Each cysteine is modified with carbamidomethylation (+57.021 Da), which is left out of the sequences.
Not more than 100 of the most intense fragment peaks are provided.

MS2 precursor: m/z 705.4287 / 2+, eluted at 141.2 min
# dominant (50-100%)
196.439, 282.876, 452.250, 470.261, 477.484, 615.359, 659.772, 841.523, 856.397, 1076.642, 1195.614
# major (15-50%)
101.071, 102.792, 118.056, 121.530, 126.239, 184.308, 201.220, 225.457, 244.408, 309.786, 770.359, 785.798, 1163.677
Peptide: EVQLVLIPPFVR
How sure: 90%
Modified residues: none
Molecular formula: C68H112N16O16
Calculated mass: 1408.8442 Da
Intensity explained: 27%
Backbone bonds with an ion: 3 of 11
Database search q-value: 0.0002
Explained peaks:
  615.359 y5
  841.523 y7 +LI
  470.261 b4
  452.250 b4-H2O
  101.071 immonium Q

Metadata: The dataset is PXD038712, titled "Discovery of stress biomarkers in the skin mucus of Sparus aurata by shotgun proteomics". Species sampled: Sparus aurata. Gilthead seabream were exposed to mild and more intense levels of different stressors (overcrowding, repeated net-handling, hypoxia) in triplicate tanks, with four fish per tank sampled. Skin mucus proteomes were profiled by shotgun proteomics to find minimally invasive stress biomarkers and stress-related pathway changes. The sample: material: skin mucus; treatment: hypoxia. The protease here was trypsin. The mass spectrometer was Q Exactive.